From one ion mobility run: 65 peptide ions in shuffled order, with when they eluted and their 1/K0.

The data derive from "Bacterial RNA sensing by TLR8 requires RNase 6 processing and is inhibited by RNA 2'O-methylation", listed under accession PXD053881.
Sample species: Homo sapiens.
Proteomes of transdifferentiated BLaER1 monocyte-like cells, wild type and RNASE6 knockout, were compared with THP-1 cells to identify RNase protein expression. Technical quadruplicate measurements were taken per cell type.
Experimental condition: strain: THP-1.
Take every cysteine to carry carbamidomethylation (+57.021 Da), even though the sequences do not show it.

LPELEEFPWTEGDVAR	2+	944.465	83.0	1.099
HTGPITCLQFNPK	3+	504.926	40.5	0.845
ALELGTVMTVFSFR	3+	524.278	90.4	0.850
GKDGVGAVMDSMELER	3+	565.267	54.8	0.794
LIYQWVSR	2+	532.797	53.2	0.856
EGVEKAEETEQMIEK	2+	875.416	30.2	1.071
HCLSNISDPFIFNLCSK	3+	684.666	76.2	0.862
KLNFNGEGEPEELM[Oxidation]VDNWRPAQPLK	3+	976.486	66.3	1.008
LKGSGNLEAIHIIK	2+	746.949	36.3	1.011
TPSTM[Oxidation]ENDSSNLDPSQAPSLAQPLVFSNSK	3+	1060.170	72.8	1.026
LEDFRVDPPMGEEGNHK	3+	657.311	39.3	0.852
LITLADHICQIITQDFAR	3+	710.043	89.1	0.883
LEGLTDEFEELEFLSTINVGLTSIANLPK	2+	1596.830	95.3	1.532
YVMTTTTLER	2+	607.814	33.8	0.901
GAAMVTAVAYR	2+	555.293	34.1	0.906
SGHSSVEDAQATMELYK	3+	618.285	40.4	0.832
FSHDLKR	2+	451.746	6.0	0.805
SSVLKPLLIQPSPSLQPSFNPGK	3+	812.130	74.4	0.930
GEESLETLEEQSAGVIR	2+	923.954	69.5	1.090
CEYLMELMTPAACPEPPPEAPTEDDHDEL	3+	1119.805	95.2	1.036
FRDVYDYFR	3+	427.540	56.4	0.742
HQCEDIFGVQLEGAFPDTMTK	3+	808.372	80.1	0.940
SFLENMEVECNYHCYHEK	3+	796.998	49.9	0.937
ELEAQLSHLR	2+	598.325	32.8	0.928
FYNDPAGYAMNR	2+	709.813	41.9	0.970
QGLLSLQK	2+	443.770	35.8	0.788
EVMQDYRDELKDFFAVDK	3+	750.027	78.7	0.946
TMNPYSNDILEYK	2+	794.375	59.7	1.043
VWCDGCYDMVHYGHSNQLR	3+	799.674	45.7	0.958
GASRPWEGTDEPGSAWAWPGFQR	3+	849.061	74.9	0.930
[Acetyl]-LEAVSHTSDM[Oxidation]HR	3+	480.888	16.2	0.745
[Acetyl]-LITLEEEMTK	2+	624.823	73.0	0.907
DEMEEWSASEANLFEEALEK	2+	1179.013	90.3	1.228
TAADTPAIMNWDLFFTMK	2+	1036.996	93.1	1.157
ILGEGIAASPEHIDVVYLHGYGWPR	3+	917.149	78.0	1.137
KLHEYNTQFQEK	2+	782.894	10.2	1.026
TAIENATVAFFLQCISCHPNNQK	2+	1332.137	87.1	1.486
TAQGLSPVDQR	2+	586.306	15.7	0.881
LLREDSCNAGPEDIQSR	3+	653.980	24.6	0.853
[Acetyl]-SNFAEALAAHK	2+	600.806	44.0	0.916
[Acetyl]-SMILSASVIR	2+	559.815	82.6	0.910
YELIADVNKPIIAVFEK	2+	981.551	82.2	1.225
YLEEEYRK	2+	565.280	10.9	0.879
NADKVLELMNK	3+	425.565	40.4	0.767
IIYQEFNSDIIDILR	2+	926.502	88.6	1.157
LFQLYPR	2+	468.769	53.8	0.813
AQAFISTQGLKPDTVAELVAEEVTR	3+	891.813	87.2	1.021
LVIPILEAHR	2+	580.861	64.5	0.937
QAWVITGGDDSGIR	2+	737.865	53.4	0.990
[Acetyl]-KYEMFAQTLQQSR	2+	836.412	58.0	1.051
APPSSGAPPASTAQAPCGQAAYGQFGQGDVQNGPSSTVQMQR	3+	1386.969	57.6	1.185
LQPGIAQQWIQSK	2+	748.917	59.4	1.004
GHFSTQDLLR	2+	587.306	34.1	0.896
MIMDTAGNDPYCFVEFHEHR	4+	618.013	66.4	0.832
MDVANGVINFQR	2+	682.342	60.9	0.943
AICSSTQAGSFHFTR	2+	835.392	34.2	1.100
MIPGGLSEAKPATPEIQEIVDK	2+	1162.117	67.5	1.344
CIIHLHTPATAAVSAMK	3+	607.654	45.9	0.861
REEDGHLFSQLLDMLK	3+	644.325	86.4	0.882
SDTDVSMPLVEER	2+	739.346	51.6	0.982
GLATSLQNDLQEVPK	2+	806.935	68.5	1.100
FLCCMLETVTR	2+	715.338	69.9	0.978
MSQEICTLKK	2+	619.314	12.9	0.924
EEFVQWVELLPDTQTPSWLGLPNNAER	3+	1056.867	94.3	1.068
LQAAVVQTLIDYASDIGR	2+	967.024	92.4	1.152